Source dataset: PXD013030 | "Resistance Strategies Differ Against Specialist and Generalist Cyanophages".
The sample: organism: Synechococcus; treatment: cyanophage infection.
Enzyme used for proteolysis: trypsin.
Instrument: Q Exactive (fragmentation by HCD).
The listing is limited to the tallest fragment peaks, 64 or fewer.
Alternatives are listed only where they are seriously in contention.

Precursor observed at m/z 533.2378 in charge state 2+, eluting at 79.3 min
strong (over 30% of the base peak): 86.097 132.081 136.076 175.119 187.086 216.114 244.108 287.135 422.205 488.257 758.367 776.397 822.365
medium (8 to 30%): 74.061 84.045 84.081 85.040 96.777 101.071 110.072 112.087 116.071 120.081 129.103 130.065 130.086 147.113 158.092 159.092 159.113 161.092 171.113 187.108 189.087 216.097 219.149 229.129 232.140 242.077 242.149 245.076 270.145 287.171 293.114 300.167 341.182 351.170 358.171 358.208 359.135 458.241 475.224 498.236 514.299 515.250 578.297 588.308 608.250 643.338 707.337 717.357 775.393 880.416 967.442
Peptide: GWDEGVAGM[Oxidation]K [0.99]
Mods: oxidation on M9; Calculated monoisotopic mass: 1064.4597 Da; Mass error: +1.3 ppm; Neutral mass: 1064.461 Da; Order not fixed by the main ion series: G1-W2, G5-V6, G8-M9
Labelled peaks:
y1: 147.113
y3: 351.170
y4: 422.205
y6: 578.297
y7: 707.337
y8: 822.365
b2: 244.108
b3: 359.135
y1-H2O: 129.103
y1-NH3: 130.086
y3-CH4SO: 287.171
y4-CH4SO: 358.208
y6-CH4SO: 514.299
y7-CH4SO: 643.338
y8-CH4SO: 758.367
a2: 216.114
imm. E-H2O: 84.045
imm. K-NH3: 84.081
imm. W: 159.092